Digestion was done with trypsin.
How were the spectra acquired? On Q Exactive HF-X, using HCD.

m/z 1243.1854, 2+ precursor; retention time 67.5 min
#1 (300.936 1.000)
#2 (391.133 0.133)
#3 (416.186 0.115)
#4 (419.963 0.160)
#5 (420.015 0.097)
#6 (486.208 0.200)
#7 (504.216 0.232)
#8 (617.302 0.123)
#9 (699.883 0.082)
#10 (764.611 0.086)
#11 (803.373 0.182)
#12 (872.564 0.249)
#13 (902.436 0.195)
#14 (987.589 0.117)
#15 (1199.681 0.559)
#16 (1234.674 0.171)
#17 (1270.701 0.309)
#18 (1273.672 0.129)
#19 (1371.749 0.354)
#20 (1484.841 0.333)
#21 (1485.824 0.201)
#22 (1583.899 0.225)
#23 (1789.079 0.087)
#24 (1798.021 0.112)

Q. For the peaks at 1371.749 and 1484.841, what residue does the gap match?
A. The match is leucine or isoleucine (L/I): gap 113.092, residue mass 113.084.

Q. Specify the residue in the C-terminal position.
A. K, lysine.

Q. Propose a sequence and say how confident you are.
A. C(cam)ETLLADVVLTAPDDLRETLLK 0.99

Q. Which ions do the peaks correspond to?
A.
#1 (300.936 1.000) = ?
#2 (391.133 0.133) = b3
#3 (416.186 0.115) = ?
#4 (419.963 0.160) = ?
#5 (420.015 0.097) = ?
#6 (486.208 0.200) = b4-H2O
#7 (504.216 0.232) = b4
#8 (617.302 0.123) = b5
#9 (699.883 0.082) = ?
#10 (764.611 0.086) = ?
#11 (803.373 0.182) = b7
#12 (872.564 0.249) = y7
#13 (902.436 0.195) = b8
#14 (987.589 0.117) = y8
#15 (1199.681 0.559) = y10
#16 (1234.674 0.171) = precursor-NH3++
#17 (1270.701 0.309) = y11
#18 (1273.672 0.129) = ?
#19 (1371.749 0.354) = y12
#20 (1484.841 0.333) = y13
#21 (1485.824 0.201) = ?
#22 (1583.899 0.225) = y14
#23 (1789.079 0.087) = ?
#24 (1798.021 0.112) = y16

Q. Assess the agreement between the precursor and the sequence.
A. Using the theoretical m/z of 1243.1645, one obtains an error of +16.8 ppm.

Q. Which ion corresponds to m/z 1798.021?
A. The ion observed at m/z 1798.021 is y16. It represents the last 16 residues (DVVLTAPDDLRETLLK), charge 1+.

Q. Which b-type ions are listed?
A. b3, b4, b5, b7 and b8.

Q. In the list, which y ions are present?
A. y7, y8, y10, y11, y12, y13, y14 and y16.